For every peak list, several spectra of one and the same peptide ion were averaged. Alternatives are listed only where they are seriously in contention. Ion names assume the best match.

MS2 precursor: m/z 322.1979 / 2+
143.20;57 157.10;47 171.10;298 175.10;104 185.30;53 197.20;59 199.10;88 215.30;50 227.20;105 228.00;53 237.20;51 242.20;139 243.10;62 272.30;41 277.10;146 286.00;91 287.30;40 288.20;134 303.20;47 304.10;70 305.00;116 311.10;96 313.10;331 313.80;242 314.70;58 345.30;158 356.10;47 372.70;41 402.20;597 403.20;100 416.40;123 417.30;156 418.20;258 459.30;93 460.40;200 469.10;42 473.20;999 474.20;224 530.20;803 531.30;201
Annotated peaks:
143.20 → a_2
157.10 → y_1-H2O
171.10 → b_2
175.10 → y_1
237.20 → y_5²⁺
242.20 → b_3
288.20 → y_2
313.10 → p-H2O²⁺
345.30 → y_3
356.10 → b_5
402.20 → y_4
403.20 → y_4 isotope
473.20 → y_5
474.20 → y_5 isotope
530.20 → y_6
531.30 → y_6 isotope
Candidates: {"LGAGGIR": "almost certain, 99%"}
PTMs: none
Calculated monoisotopic mass: 642.3813 Da
Cleavages seen: 6 of 6
Protein match: Bifunctional glutamine synthetase adenylyltransferase/adenylyl-removing enzyme (glnE, P30870)
Residues: 318-324

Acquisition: Derived from Escherichia coli. The method of fragmentation was CID. MS2 resolution: low (0.5 m/z tolerance).